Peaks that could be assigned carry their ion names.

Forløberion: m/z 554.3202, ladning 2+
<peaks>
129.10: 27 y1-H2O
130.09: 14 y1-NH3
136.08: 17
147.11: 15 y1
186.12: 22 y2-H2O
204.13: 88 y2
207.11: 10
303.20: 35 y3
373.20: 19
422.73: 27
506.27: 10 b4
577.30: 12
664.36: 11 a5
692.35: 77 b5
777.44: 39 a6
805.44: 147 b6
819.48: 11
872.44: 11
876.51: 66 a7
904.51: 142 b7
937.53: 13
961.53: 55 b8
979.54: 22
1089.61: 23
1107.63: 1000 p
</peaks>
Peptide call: RTFTWLVGK
Conf.: confident, 99%
Could also be: none
Modifications: none; Formula: C53H82N14O12; Precursor mass error: +2.0 ppm; Explained intensity: 91%; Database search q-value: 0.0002; Protein: Unconventional myosin-Ic (MYO1C, O00159); Residues: 388-396; Observed mass: 1106.626 Da

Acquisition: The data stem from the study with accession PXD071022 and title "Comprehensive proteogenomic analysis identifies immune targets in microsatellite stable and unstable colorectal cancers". The sample was prepared from Homo sapiens. The sample: material: primary tumor tissue (colon); clinical group: colorectal adenocarcinoma; extract: HLA class I peptides (W6/32 immunoprecipitation). The peptides were measured without protease digestion. For these measurements the instrument was Orbitrap Ascend.